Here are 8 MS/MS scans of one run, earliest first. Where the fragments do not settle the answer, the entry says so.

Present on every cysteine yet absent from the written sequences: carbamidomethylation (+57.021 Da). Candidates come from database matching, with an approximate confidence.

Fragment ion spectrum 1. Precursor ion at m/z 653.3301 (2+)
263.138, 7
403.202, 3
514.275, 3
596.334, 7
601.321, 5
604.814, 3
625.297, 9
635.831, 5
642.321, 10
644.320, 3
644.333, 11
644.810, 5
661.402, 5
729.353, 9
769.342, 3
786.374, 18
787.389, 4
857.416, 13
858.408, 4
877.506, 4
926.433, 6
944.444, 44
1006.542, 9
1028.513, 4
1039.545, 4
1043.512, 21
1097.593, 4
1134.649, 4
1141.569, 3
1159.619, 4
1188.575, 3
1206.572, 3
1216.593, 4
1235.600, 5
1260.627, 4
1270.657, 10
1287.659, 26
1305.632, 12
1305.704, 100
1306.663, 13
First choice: none found
Measured neutral mass: 1304.646 Da

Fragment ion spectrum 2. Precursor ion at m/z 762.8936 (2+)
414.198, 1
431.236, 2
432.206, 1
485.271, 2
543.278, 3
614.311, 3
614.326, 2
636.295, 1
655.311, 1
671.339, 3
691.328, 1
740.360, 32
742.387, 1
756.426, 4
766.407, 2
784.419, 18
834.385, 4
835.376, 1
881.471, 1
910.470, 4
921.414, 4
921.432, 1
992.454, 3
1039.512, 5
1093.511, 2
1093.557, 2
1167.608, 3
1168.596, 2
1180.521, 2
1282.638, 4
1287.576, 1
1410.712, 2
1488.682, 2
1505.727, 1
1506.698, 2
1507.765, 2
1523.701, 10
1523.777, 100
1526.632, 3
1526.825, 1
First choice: unidentified
Measured neutral mass: 1523.773 Da

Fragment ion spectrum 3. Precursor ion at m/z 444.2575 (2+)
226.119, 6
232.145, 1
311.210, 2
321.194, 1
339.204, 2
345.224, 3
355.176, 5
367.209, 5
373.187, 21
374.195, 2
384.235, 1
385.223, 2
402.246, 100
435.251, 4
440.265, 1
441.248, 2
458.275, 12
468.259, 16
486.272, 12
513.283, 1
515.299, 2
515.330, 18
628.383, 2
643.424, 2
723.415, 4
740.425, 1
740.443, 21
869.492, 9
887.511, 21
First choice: not identified
Measured neutral mass: 886.500 Da

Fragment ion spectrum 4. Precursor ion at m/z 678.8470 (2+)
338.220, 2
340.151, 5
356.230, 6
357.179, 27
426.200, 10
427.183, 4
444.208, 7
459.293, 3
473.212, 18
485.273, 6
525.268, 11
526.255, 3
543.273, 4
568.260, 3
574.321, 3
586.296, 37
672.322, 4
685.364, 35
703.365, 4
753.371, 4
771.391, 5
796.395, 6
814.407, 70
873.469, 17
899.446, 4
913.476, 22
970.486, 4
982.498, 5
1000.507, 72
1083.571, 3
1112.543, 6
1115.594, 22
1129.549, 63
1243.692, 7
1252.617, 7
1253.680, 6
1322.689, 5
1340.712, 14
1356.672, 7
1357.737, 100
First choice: NIEKSSM(ox)FSLGK (50%)
Measured neutral mass: 1355.679 Da
Ions assigned:
338.220, 2 unassigned
340.151, 5 b3-NH3
356.230, 6 unassigned
357.179, 27 b3
426.200, 10 unassigned
427.183, 4 unassigned
444.208, 7 unassigned
459.293, 3 unassigned
473.212, 18 unassigned
485.273, 6 b4
525.268, 11 unassigned
526.255, 3 unassigned
543.273, 4 unassigned
568.260, 3 unassigned
574.321, 3 unassigned
586.296, 37 unassigned
672.322, 4 unassigned
685.364, 35 unassigned
703.365, 4 unassigned
753.371, 4 unassigned
771.391, 5 unassigned
796.395, 6 unassigned
814.407, 70 unassigned
873.469, 17 unassigned
899.446, 4 unassigned
913.476, 22 unassigned
970.486, 4 unassigned
982.498, 5 y9-H2O
1000.507, 72 y9
1083.571, 3 unassigned
1112.543, 6 y10-NH3
1115.594, 22 unassigned
1129.549, 63 y10
1243.692, 7 unassigned
1252.617, 7 unassigned
1253.680, 6 unassigned
1322.689, 5 unassigned
1340.712, 14 unassigned
1356.672, 7 unassigned
1357.737, 100 unassigned
Likely also present: NKLEGLEDALQK (2+), giving b3 = 356.230 | y4 = 459.293 | y5 = 574.321 | y6 = 703.365 | y8 = 873.469 | b8 = 899.446 | b9 = 970.486 | b10 = 1083.571 | y10 = 1115.594 | y11 = 1243.692

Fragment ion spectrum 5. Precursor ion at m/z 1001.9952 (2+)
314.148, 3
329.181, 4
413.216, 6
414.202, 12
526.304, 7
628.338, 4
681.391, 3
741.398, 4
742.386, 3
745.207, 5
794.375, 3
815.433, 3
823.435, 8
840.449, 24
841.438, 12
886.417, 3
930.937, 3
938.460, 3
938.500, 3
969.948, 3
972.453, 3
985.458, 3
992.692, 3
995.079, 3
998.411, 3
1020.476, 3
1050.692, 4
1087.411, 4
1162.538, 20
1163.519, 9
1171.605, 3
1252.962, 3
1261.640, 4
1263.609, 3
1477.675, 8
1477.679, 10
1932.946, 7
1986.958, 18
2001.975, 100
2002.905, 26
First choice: no reliable match
Measured neutral mass: 2001.976 Da

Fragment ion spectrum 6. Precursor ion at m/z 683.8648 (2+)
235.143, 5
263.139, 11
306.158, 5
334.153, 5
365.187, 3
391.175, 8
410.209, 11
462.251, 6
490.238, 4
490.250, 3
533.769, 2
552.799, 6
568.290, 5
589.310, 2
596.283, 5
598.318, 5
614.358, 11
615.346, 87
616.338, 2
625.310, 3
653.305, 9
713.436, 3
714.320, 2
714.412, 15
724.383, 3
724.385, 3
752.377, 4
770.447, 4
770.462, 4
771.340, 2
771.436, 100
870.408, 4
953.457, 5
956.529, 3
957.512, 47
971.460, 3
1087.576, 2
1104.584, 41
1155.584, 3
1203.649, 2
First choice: none found
Measured neutral mass: 1365.715 Da
Some peaks fit a peptide that may have been co-isolated: YVFWGVPITQR (2+), giving b2 = 263.139 | b3 = 410.209 | b4 = 596.283 | y5 = 614.358 | b5 = 653.305 | b6 = 752.377 | y7 = 770.447 | y8 = 956.529

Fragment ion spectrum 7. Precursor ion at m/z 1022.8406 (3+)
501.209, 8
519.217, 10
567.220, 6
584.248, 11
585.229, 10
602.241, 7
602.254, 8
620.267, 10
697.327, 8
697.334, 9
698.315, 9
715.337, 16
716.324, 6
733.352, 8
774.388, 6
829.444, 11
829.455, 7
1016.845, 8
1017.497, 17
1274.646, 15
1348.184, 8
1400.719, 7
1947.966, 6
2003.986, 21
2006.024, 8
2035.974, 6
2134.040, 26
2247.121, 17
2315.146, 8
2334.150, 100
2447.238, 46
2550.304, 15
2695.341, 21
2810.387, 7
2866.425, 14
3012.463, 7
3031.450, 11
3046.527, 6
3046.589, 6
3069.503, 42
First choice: no confident match
Measured neutral mass: 3065.500 Da

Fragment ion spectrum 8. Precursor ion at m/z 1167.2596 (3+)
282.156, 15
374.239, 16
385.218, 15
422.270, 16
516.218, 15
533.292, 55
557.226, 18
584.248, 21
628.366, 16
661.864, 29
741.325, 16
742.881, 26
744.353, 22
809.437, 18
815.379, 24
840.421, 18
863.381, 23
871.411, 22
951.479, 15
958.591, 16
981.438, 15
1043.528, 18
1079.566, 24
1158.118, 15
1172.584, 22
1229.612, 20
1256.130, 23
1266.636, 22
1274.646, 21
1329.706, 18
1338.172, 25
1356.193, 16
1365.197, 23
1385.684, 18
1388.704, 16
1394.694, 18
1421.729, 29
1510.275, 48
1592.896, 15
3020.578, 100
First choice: no confident match
Measured neutral mass: 3498.757 Da

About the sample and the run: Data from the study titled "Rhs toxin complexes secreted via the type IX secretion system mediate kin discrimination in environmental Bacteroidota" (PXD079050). Taxon: Chryseobacterium nematophagum. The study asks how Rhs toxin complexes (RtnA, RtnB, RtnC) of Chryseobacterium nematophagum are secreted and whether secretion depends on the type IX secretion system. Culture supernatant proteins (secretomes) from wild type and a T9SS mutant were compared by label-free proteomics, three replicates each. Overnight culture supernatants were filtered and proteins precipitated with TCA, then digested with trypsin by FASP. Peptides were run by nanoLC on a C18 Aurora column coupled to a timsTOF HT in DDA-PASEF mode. Sample details: material: culture supernatant (secreted proteins); genotype: wild type; time: overnight culture; extract: TCA precipitation. Cleavage enzyme: trypsin. These spectra were measured on timsTOF HT.